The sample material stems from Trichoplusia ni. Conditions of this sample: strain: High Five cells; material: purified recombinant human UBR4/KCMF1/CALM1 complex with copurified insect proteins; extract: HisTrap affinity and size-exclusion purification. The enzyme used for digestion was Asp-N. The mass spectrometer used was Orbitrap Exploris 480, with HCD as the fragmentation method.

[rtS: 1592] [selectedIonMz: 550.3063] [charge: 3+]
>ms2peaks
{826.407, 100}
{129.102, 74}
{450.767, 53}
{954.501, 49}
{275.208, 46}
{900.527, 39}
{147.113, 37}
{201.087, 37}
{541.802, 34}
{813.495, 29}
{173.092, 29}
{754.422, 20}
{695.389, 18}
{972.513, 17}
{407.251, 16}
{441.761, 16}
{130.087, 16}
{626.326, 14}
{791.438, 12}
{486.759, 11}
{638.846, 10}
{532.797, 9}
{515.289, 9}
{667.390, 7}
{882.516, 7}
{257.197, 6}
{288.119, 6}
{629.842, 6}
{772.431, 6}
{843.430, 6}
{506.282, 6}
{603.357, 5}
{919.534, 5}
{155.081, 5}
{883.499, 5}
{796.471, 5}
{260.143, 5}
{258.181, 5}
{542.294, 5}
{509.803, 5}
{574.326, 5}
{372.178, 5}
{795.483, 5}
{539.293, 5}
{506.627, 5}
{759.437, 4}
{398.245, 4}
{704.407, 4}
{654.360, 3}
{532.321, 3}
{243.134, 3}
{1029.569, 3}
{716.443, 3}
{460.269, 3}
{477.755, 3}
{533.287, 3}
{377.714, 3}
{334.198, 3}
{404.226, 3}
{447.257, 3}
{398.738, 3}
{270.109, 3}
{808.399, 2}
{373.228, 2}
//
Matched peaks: 404.226 is y3+ +TQR | 532.321 is y4+ +K | 603.357 is y5+ +A | 704.407 is y6+ +T | 791.438 is y7+ +S | 919.534 is y8+ +K | 460.269 is y8++ | 509.803 is y9++ +V | 574.326 is y10++ +E | 638.846 is y11++ +E | 695.389 is y12++ +I | 759.437 is y13++ +K | 506.627 is y13+++ | 260.143 is b2+ +MK | 373.228 is b3+ +I | 629.842 is y11-H2O++
Putative peptide: MKIEEVKSTAKTQR
Reliability: 0.90
Molecular formula: C69H125N21O23S | Theoretical neutral mass: 1647.8978 Da | Mass error: -0.4 ppm | Explained intensity: 11% | Backbone bonds with an ion: 11 of 13 | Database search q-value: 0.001 | Protein match: RuvB-like helicase (LOC113495045, A0A7E5VM91) | Taxon: Trichoplusia ni | Measured neutral mass: 1647.897 Da | Peptide ends: one end was not made by the enzyme